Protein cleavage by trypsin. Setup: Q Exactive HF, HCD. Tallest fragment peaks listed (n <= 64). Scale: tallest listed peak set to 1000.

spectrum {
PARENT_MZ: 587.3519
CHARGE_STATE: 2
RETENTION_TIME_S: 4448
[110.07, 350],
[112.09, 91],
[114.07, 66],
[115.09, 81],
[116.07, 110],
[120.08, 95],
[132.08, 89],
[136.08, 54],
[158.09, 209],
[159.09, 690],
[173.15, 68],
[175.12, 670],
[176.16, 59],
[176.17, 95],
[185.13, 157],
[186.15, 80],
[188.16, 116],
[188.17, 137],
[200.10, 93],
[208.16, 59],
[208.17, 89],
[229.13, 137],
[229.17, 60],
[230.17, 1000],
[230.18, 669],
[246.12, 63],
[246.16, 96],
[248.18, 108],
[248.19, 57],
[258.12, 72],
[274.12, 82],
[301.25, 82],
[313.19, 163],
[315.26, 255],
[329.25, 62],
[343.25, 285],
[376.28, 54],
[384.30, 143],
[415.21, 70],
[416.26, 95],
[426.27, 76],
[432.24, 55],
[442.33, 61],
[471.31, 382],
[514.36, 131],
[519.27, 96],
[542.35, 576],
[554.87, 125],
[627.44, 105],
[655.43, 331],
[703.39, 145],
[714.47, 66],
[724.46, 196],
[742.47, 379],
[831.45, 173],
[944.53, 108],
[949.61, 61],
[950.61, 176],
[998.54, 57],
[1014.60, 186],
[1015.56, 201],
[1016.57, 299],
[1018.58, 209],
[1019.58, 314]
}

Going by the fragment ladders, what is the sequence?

Precursor m/z = 587.3519, charge = 2+, neutral mass = 1172.689 Da.

y ladder, starting at 19.018 for water plus a proton, read from the C-terminus:
y1 175.12: +156.10 = R
y2 246.16: +71.04 = A
y3 432.24: +186.08 = W
y4 519.27: +87.03 = S
y6 703.39: +184.12 = a gap, perhaps A + L/I
y7 831.45: +128.06 = Q
Beyond the last y ion, up to the whole peptide (MH+): 342.25 = L/I with the terminal +229.16

b ladder from the N-terminus, baseline proton = 1.007:
b1 343.25: +342.24 = L/I with the terminal +229.16
b2 471.31: +128.06 = Q
b3 542.35: +71.04 = A
b4 655.43: +113.08 = L/I
b5 742.47: +87.04 = S
From the last b ion up to MH+ less water: 413.22 = unidentified residues

It matches [TMT6plex]-LQAISWAR, which is 1172.687 Da by calculation. The masses do not tell L from I, so that choice is not read from the ladders.

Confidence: 99%
Explained peaks:
112.09	R-17 immonium
158.09	y_1-17
159.09	W immonium
175.12	y_1
185.13	internal AI
200.10	internal QA
229.13	y_2-17
230.17	cleaved tag
246.12	internal SW-28
246.16	y_2
258.12	internal WA
274.12	internal SW
313.19	internal QAI
315.26	a_1
343.25	b_1
415.21	y_3-17
432.24	y_3
471.31	b_2
514.36	a_3
519.27	y_4
542.35	b_3
627.44	a_4
655.43	b_4
703.39	y_6
714.47	a_5
724.46	b_5-18
742.47	b_5
831.45	y_7